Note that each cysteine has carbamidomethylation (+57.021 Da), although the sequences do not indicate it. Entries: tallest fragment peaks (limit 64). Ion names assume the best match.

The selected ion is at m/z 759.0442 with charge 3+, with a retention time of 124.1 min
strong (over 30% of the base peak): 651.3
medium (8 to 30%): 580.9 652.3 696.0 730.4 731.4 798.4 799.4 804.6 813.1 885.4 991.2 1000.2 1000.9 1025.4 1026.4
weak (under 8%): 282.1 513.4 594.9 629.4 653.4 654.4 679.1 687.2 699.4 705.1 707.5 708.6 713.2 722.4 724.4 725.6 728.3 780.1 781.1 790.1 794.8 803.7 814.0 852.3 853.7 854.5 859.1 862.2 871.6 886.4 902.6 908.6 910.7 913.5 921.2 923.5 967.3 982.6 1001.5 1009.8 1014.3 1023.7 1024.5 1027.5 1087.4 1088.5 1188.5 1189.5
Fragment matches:
y5: 651.3
y6 +F: 798.4
y7 +S: 885.4
y9 +SD: 1087.4
y14++: 871.6
b8: 1025.4
b9 +Y: 1188.5
b9++: 594.9
b11++ +SD: 696.0
b13++ +SF: 813.1
b12-H2O++: 730.4
b16++ or y16-H2O++: 991.2
y16++ or y8: 1000.2
y5 isotope: 652.3
y6 isotope: 799.4
y7 isotope: 886.4
b8 isotope: 1026.4
Potential peptides:
1) YLEQLHQLYSDSFPMELR[Label:13C(6)], 90%
Mods: a heavy SILAC label on R18
Elemental formula: C97[13C]6H153N25O31S
Intensity explained: 53%
Protein's organism: Homo sapiens
Stretches of unproven order: Y1-Q4, L5-L8, S10-D11, P14-R18

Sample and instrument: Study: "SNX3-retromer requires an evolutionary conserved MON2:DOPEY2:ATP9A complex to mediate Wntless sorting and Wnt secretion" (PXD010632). Species of origin: Homo sapiens. The sample: strain: RPE-1; material: cell lysate; extract: GFP nanotrap immunoprecipitation; silac channels: GFP (light), GFP-SNX3 (medium), GFP-SNX12 (heavy). The peptides come from proteins digested with trypsin. Fragmentation was carried out by CID, with LTQ Orbitrap Velos as the instrument. Fragment tolerance: 0.5 m/z.